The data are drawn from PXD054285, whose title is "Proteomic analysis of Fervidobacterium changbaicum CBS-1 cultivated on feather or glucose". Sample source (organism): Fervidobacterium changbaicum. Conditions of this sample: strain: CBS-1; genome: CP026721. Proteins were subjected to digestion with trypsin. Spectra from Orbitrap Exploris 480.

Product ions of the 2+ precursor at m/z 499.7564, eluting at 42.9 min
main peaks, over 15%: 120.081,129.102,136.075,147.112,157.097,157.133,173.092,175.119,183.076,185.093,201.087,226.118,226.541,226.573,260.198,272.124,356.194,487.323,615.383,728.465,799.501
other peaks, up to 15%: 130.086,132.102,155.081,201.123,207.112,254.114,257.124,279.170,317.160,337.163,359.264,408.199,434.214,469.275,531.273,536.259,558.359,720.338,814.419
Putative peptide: SPAGAHAQFL
Match probability: 0.35
Alternative assignments: none
Fragment assignments:
132.102 → y1
279.170 → y2
814.419 → y8
185.093 → b2
720.338 → b8
434.214 → b9++
157.097 → a2
226.118 → internal PAG
337.163 → internal HAQ
408.199 → internal AHAQ
120.081 → imm F